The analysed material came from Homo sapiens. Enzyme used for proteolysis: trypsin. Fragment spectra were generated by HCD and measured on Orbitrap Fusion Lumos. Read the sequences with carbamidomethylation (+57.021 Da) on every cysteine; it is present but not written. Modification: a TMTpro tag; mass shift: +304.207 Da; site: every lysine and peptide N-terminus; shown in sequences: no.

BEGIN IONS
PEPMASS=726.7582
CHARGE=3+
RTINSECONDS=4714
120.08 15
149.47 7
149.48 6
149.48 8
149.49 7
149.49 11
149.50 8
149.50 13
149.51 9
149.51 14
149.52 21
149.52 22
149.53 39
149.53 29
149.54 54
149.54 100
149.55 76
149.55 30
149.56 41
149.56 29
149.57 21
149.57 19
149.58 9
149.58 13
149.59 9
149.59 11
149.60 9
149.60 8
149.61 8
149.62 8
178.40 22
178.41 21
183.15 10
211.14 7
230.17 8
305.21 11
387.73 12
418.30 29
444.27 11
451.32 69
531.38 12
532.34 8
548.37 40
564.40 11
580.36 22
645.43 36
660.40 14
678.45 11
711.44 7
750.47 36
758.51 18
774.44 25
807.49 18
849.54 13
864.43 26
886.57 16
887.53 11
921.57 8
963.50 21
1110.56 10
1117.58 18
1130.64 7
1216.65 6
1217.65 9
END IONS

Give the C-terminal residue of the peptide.
Lysine, written K.

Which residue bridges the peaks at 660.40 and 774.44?
Spacing 114.04 -> asparagine (N), residue mass 114.04.

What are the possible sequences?
LNQNLN[+0.9840]DVLVGLEK (prob. 98%)

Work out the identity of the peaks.
whole tag 305.21; b1+ 418.30; y1+ 451.32; b2+ 532.34; y2+ 580.36; b3+ 660.40; y4+ 750.47; b4+ 774.44; y5+ 849.54; b5+ 887.53; b7+ 1117.58; b8+ 1216.65; b8+ isotope 1217.65

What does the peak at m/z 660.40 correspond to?
m/z 660.40 is labelled b3+, which refers to the first 3 residues (LNQ), charge 1+.